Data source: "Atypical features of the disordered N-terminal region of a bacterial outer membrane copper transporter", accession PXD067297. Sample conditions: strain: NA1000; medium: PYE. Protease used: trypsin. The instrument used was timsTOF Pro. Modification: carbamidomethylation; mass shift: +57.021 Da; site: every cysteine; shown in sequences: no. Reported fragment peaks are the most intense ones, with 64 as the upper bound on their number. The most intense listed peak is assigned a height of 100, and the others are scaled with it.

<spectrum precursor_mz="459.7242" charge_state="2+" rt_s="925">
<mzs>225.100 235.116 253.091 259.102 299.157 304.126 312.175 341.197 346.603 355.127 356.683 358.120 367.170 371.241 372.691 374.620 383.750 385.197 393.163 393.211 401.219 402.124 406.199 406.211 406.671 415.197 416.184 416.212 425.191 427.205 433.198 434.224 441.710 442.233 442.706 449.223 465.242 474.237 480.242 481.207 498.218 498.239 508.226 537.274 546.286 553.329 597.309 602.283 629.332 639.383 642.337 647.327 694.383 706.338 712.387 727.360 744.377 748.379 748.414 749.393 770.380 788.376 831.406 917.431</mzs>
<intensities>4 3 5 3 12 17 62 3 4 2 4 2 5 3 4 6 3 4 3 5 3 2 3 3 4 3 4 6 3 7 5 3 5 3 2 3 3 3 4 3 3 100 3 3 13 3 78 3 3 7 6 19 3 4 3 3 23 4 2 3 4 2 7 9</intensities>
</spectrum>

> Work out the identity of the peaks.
{"y2": 312.175, "y3": 427.205, "y4": 498.239, "y5": 597.309, "y5(2+)": 299.157, "y6": 744.377, "y6(2+)": 372.691, "y7": 831.406, "y7(2+)": 416.212, "y4-NH3": 481.207, "y6-NH3": 727.360, "b3-H2O": 304.126, "b5-H2O": 474.237, "internal DH-CO": 225.100, "internal DH": 253.091}

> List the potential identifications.
SSFVADHR
ID confidence: almost certain
Other contenders: nothing close